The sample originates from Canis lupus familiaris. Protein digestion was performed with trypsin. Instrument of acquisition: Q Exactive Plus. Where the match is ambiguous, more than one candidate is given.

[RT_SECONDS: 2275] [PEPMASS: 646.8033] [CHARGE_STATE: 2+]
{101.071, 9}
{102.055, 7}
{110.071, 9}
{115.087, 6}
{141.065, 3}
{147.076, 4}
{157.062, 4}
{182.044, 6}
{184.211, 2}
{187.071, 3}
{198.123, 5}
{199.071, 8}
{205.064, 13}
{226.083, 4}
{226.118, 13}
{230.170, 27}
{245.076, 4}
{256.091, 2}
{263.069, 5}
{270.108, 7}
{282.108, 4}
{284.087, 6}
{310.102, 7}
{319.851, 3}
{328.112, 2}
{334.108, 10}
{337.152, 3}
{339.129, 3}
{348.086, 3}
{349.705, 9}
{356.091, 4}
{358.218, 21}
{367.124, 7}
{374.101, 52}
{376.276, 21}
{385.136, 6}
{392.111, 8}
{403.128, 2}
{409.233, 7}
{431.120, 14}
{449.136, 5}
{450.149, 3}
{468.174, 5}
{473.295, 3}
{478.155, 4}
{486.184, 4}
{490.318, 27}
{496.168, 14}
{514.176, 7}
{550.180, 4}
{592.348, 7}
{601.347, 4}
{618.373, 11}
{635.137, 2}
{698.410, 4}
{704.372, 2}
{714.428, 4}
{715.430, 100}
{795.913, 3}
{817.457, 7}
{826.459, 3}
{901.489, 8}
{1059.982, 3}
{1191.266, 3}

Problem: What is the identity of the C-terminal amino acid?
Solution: K = lysine.

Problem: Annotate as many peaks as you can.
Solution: y4 (715.430) | b3-H2O (374.101) | y2 (490.318) | tag ion (230.170) | y4^2 (358.218) | y1 (376.276) | b4-H2O (431.120) | int(PQ) (226.118) | int(M[+15.9949]G) (205.064) | y3 (618.373) | int(M[+15.9949]GE) (334.108) | y4-NH3^2 (349.705) | imm(Q) (101.071) | b3 (392.111) | y6 (901.489) | b5-CH4SO (514.176) | a1 (102.055) | b4-CH4SO (385.136) | int(DM[+15.9949]) (263.069) | b4 (449.136) | int(PQ-CO) (198.123) | b2 (245.076) | y4-NH3 (698.410) | y3-NH3 (601.347) | y2-NH3 (473.295) | y5-H2O (826.459) | int(GE) (187.071) | b3-CH4SO (328.112)

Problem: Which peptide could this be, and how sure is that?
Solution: EDM[+15.9949]GEPQNK[+229.1629]
Est. probability: 99%

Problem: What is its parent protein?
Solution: SPARC (SPARCL1, A0A8P0PH25), residues 148 to 156.

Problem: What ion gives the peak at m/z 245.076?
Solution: Assignment for m/z 245.076: b2, i.e. the first 2 residues (ED), charge 1+.

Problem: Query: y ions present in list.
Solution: y1, y2, y3, y4 and y6.